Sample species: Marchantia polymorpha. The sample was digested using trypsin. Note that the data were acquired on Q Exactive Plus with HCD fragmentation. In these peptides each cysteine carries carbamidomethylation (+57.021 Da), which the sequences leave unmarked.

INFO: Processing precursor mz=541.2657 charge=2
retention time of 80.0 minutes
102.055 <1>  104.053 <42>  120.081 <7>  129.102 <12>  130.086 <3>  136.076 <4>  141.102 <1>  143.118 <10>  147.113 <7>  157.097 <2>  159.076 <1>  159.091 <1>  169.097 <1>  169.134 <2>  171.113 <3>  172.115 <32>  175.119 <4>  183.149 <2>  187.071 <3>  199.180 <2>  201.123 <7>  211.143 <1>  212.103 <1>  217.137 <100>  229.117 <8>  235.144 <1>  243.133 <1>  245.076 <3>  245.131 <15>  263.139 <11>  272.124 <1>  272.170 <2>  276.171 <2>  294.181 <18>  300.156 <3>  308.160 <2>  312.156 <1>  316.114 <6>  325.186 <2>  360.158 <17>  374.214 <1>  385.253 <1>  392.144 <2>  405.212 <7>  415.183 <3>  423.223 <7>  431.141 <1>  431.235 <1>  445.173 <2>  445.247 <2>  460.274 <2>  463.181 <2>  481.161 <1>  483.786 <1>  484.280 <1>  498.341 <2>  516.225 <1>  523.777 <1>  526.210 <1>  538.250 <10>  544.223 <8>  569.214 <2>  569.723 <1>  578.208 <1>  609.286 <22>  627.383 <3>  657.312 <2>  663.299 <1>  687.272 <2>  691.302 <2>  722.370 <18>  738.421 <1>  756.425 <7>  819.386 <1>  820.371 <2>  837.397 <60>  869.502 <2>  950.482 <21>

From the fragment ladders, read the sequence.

For the precursor at m/z 541.2657 in charge state 2+, the neutral mass is 1080.517 Da.

y series, C-terminal end first, starting from the mass of water plus a proton (19.018):
y1 147.113: +128.095 = K
y2 294.181: +147.068 = F
y3 423.223: +129.042 = E
y4 538.250: +115.027 = D
y5 609.286: +71.036 = A
y6 722.370: +113.084 = L/I
y7 837.397: +115.027 = D
y8 950.482: +113.085 = L/I
Subtracting the last y ion from MH+: 131.04 = M

From the N-terminus, the b series, with one proton (1.007) as its origin:
b2 245.131: +244.124 = a gap (could be F + P, or L/I + M, in either order)
b3 360.158: +115.027 = D

The matched peptide reads MLDIADEFK and has a calculated mass of 1080.516 Da. Note that the steps do not separate L from I.

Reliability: 99%
Fragment matches: 102.055 (E immonium), 104.053 (M immonium), 120.081 (F immonium), 129.102 (y1-H2O), 130.086 (y1-NH3), 147.113 (y1), 159.076 (int AD-CO), 187.071 (int AD), 201.123 (int LD-CO), 217.137 (a2), 229.117 (int LD), 245.076 (int DE), 245.131 (b2), 276.171 (y2-H2O), 294.181 (y2), 300.156 (int DIA), 316.114 (int ADE), 360.158 (b3), 392.144 (int DEF), 405.212 (y3-H2O), 415.183 (int DIAD), 423.223 (y3), 463.181 (int ADEF), 538.250 (y4), 609.286 (y5), 722.370 (y6), 819.386 (y7-H2O), 820.371 (y7-NH3), 837.397 (y7), 950.482 (y8)